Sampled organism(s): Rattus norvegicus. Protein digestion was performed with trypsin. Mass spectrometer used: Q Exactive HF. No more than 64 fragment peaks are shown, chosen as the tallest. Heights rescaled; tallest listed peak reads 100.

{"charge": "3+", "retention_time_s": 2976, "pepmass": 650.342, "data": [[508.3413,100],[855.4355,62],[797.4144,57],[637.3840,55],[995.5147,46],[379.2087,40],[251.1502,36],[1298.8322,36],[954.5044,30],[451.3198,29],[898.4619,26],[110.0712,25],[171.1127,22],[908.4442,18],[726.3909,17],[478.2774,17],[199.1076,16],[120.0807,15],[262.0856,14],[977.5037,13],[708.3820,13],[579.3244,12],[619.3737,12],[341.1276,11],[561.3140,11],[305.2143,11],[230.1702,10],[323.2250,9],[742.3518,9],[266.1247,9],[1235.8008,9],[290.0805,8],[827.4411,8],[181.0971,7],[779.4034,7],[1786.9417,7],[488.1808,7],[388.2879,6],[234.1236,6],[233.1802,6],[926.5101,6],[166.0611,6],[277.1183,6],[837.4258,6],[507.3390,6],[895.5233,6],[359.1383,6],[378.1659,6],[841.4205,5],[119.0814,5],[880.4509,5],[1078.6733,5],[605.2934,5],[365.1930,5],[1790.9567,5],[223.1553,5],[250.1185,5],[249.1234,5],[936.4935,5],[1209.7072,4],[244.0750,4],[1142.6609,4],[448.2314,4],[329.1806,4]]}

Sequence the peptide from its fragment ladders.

The precursor has m/z 650.342 and charge 3+, which gives a neutral mass of 1948.004 Da.

y ladder (C-terminus first), start = water + proton (19.018):
y1 451.3198: +432.3020 = K(+304.21)
y2 508.3413: +57.0215 = G
y3 637.3840: +129.0427 = E
y4 797.4144: +160.0304 = C(+57.02)
y5 898.4619: +101.0475 = T
y6 995.5147: +97.0528 = P
Going from the last y ion to the whole peptide (MH+): 953.50 = a gap (residues unknown)

The b-ion series, read from the N-terminus, with a start of 1.007 (one proton):
b2 251.1502: +250.1429 = a gap that could be H + L/I
b3 379.2087: +128.0585 = Q
b4 478.2774: +99.0687 = V
b5 579.3244: +101.0470 = T
b6 726.3909: +147.0665 = F
b7 855.4355: +129.0446 = E
b8 954.5044: +99.0689 = V

Result: [250.1429 Da]QVTFEVPTC[Carbamidomethyl]EGK[TMTpro], incomplete where a mass is shown.

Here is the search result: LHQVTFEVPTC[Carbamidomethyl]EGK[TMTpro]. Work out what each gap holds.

The gap of 250.1429 is LH, calculated 250.143.
Its calculated mass is 1948.005 Da, and the precursor gives 1948.004.

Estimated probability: 0.99
Fragment matches:
ion	m/z
imm H	110.0712
imm F	120.0807
int. PT-CO	171.1127
int. PT-H2O	181.0971
int. PT	199.1076
a2	223.1553
int. TC[Carbamidomethyl]-H2O	244.0750
int. TF	249.1234
b2	251.1502
int. TC[Carbamidomethyl]	262.0856
int. HQ	266.1247
int. FE	277.1183
int. C[Carbamidomethyl]E	290.0805
intact tag	305.2143
int. QVT	329.1806
int. PTC[Carbamidomethyl]-H2O	341.1276
int. PTC[Carbamidomethyl]	359.1383
int. HQV	365.1930
int. TFE	378.1659
b3	379.2087
y1	451.3198
b4	478.2774
int. PTC[Carbamidomethyl]E	488.1808
y2	508.3413
b5-H2O	561.3140
b5	579.3244
y3-H2O	619.3737
y3	637.3840
b6-H2O	708.3820
b6	726.3909
y4-H2O	779.4034
y4	797.4144
a7	827.4411
b7-H2O	837.4258
y12-NH3²⁺	841.4205
b7	855.4355
y5-H2O	880.4509
y5	898.4619
a8	926.5101
b8-H2O	936.4935
b8	954.5044
y6-H2O	977.5037
y6	995.5147